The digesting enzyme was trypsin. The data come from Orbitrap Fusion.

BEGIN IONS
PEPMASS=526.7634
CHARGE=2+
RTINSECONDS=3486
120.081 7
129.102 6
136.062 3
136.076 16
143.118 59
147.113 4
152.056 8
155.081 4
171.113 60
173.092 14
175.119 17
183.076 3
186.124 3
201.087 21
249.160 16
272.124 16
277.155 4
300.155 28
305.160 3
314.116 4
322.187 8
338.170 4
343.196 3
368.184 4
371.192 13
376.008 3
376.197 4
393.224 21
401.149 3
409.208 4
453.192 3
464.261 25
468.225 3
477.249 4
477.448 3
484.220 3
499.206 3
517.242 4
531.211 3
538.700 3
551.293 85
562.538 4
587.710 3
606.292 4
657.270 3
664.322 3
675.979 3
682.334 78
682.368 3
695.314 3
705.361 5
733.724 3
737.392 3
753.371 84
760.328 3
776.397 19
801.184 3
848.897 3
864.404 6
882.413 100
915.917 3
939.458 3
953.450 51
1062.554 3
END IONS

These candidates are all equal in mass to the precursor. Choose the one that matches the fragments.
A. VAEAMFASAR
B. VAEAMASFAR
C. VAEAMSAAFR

C, i.e. VAEAMSAAFR.

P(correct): 99%
Identified fragments: {"175.119": "y1", "322.187": "y2", "393.224": "y3", "464.261": "y4", "551.293": "y5", "682.334": "y6", "753.371": "y7", "882.413": "y8", "953.450": "y9", "171.113": "b2", "300.155": "b3", "371.192": "b4", "305.160": "y2-NH3", "376.197": "y3-NH3", "664.322": "y6-H2O", "368.184": "y7-H2O(2+)", "864.404": "y8-H2O", "468.225": "y9-H2O(2+)", "484.220": "b5-H2O", "143.118": "a2", "343.196": "a4", "173.092": "internal-AE-CO", "183.076": "internal-AE-H2O", "201.087": "internal-AE", "272.124": "internal-AEA", "120.081": "immonium F"}